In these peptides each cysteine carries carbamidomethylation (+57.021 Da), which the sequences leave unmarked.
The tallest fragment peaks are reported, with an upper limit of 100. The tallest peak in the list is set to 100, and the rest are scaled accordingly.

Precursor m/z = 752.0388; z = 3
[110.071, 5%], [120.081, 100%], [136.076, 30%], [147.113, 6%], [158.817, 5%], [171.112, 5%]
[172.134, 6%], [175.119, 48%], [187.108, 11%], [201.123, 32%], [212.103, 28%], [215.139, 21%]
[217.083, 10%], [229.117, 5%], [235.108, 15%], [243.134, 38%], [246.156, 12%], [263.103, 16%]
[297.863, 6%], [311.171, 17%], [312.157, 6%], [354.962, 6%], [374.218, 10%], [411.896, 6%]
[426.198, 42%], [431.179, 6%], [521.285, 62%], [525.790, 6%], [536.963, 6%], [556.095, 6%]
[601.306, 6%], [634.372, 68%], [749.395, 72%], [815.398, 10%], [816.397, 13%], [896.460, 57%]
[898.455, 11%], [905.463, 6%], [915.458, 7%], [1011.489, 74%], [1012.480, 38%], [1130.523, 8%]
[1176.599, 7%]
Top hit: IEFPNVDVTDIDFDLFQAR (confidence 99%)
Modifications: none
Theoretical neutral mass: 2253.0954 Da
Precursor mass error: -0.4 ppm
Peak assignments:
* 175.119 = y1 +R
* 246.156 = y2 +A
* 374.218 = y3 +Q
* 521.285 = y4 +F
* 634.372 = y5 +L
* 749.395 = y6 +D
* 896.460 = y7 +F
* 1011.489 = y8 +D
* 243.134 = b2 +IE
* 601.306 = b5 +FPN
* 815.398 = b7 +VD
* 1130.523 = b10 +VTD
* 215.139 = a2
* 201.123 = internal VT
* 212.103 = internal PN
* 217.083 = internal TD
* 229.117 = internal DI
* 235.108 = internal DF-CO
* 263.103 = internal DF
* 311.171 = internal PNV
* 426.198 = internal PNVD
* 431.179 = internal DVTD
* 120.081 = F immonium

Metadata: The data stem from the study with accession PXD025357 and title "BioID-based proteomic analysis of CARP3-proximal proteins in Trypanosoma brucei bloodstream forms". Biological source: Trypanosoma brucei. The digestion used trypsin. Measured on Q Exactive. Fragment m/z values are singly charged equivalents where a charge could be assigned, and as recorded otherwise.